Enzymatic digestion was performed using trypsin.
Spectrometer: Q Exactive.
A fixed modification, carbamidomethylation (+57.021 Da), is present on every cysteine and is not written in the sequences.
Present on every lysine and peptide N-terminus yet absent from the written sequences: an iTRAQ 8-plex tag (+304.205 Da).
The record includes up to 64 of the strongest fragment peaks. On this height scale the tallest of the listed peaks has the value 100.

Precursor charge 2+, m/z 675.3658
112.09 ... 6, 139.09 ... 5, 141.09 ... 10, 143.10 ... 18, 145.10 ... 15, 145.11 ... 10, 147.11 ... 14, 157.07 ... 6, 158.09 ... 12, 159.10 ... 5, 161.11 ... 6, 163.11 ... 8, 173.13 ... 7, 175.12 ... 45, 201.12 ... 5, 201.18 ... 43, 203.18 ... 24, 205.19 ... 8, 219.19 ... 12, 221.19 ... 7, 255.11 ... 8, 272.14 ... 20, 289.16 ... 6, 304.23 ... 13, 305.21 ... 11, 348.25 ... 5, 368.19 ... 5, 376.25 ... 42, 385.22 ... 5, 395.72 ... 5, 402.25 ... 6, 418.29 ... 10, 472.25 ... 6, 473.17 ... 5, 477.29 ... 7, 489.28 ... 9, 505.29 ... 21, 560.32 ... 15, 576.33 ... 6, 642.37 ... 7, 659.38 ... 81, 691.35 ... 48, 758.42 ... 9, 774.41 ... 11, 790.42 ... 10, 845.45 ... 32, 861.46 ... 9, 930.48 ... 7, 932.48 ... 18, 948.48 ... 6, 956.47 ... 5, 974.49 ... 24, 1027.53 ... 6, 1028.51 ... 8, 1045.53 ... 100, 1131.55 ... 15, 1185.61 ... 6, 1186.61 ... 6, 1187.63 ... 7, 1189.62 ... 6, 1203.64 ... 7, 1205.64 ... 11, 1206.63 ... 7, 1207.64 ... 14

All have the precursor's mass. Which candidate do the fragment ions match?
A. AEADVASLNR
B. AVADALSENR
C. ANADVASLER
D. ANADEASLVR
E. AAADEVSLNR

Choice A, AEADVASLNR. How many b and y ions does each candidate match? 16 for A, 4 for B, 3 for C, 3 for D and 8 for E.

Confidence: 0.99
Fragment matches: {"y1": 175.12, "y2": 289.16, "y3": 402.25, "y4": 489.28, "y5": 560.32, "y6": 659.38, "y7": 774.41, "y8": 845.45, "y9": 974.49, "b1": 376.25, "b2": 505.29, "b3": 576.33, "b4": 691.35, "b5": 790.42, "b6": 861.46, "b7": 948.48, "y1-NH3": 158.09, "y2-NH3": 272.14, "y3-NH3": 385.22, "y4-NH3": 472.25, "y6-NH3": 642.37, "y9-H2O": 956.47, "b7-H2O": 930.48, "a1": 348.25, "a2": 477.29, "SL-CO internal": 173.13, "SL internal": 201.12, "imm R-NH3": 112.09}